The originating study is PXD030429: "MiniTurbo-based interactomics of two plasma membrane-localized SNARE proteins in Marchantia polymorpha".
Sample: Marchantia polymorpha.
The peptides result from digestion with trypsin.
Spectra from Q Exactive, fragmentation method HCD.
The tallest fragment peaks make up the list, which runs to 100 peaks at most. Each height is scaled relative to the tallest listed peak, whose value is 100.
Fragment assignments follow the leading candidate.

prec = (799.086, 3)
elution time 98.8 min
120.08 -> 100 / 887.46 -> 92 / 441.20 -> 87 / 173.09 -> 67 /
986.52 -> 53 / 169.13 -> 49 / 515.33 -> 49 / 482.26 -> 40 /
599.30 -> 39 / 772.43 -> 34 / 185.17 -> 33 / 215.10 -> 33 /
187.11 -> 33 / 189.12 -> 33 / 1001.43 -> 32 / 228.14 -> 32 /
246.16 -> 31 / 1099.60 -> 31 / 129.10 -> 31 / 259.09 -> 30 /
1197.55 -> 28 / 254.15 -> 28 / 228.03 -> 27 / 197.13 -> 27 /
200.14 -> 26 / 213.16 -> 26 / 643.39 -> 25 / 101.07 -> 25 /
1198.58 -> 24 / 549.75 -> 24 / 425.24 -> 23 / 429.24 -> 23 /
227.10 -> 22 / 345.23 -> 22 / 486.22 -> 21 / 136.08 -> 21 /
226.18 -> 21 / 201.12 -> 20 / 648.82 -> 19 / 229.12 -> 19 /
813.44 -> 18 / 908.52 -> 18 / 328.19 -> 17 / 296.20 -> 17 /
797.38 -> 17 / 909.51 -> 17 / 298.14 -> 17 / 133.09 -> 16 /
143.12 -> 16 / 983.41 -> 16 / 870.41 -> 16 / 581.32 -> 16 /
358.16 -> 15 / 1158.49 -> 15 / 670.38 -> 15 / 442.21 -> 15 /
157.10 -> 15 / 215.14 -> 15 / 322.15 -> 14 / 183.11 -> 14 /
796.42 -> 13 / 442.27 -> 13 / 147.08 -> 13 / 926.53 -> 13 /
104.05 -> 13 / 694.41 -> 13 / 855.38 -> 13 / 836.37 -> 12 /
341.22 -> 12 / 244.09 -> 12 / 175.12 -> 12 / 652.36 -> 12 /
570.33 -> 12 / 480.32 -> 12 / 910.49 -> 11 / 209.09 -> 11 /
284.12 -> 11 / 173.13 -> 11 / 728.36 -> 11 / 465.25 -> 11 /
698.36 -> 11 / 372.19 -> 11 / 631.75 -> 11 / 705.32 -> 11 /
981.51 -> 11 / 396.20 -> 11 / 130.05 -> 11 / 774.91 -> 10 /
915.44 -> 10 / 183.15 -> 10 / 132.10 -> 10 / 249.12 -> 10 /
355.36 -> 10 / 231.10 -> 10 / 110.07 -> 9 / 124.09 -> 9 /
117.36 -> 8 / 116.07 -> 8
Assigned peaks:
y2: 246.16
y3: 345.23
y5: 515.33
y6: 643.39
y7: 772.43
y8: 887.46
y9: 986.52
y10: 1099.60
b8: 1001.43
b10: 1197.55
y15-NH3^2+: 813.44
b7-H2O: 836.37
PVV internal: 296.20
LVD internal: 328.19
imm Q: 101.07
imm M: 104.05
imm F: 120.08
Likeliest peptide: MPTFFETFPVVLVDEQGIVRA
Assignment confidence: 0.99
Modified residues: none
Monoisotopic mass: 2394.2294 Da
Intensity explained: 28%
From protein: Photosystem II CP47 reaction center protein (psbB, P06412)
Protein positions: 359-379
Organism: Marchantia polymorpha
Specificity: one end was not made by the enzyme